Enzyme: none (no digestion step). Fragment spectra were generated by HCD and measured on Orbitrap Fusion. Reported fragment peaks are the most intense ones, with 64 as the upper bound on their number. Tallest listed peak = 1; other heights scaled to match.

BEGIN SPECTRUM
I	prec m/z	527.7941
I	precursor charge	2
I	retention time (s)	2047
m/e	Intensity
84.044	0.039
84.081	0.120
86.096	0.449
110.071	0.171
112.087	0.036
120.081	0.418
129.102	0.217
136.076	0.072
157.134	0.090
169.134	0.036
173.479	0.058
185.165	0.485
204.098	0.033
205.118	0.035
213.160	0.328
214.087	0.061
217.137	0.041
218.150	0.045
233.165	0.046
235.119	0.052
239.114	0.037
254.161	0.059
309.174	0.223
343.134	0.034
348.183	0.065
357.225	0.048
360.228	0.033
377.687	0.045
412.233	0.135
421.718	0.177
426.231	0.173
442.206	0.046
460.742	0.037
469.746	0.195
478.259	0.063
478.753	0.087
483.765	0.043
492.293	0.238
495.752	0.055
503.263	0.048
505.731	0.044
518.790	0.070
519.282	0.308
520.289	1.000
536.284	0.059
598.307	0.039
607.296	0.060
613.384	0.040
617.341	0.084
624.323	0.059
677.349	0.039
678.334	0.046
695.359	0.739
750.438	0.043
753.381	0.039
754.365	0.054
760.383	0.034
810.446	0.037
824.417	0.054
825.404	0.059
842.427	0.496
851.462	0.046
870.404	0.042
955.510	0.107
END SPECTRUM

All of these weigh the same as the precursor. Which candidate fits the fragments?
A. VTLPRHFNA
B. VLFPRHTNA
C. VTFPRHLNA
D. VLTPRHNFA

VLFPRHTNA, choice B. b and y ions with a match: 3 for A, 13 for B, 3 for C and 5 for D.

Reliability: 0.99
Peak annotations: 204.098 y2 +NA | 442.206 y4 +HT | 598.307 y5 +R | 695.359 y6 +P | 348.183 y6(2+) | 842.427 y7 +F | 421.718 y7(2+) | 955.510 y8 +L | 478.259 y8(2+) | 213.160 b2 +VL | 360.228 b3 +F | 613.384 b5 +PR | 750.438 b6 +H | 677.349 y6-H2O | 678.334 y6-NH3 | 824.417 y7-H2O | 825.404 y7-NH3 | 469.746 y8-NH3(2+) | 185.165 a2 | 518.790 p-H2O(2+) | 519.282 p-NH3(2+) | 239.114 HT internal | 254.161 PR internal | 86.096 L/I immonium | 110.071 H immonium | 112.087 R-NH3 immonium | 120.081 F immonium
Apparently also in the isolation window: RLSYPPHSV, charge 2, m/z 528.29; its peaks: 205.118 y2 | 357.225 b3 | 520.289 b4 | 536.284 y5 | 617.341 b5